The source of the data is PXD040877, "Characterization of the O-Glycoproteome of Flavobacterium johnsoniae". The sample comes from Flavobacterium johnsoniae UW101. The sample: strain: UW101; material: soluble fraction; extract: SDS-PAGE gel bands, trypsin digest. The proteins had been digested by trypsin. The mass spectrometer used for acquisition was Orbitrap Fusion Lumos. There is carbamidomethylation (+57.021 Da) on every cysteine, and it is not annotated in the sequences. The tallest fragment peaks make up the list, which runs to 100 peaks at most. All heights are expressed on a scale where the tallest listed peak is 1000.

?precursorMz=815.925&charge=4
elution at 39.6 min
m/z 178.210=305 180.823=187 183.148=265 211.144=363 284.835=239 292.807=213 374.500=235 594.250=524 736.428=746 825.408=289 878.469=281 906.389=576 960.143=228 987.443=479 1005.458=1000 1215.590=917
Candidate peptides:
1. (+26)-DSEVHPNTVPIILGLDVTGSM(ox)GHIPHELIK, probability 0.30
Precursor neutral mass: 3259.671 Da
Interpreted peaks:
736.428,y6
825.408,y15²⁺
594.250,b5
906.389,b8
1005.458,b9
1215.590,b11
987.443,b9-H2O
183.148,internal PI-CO
211.144,internal PI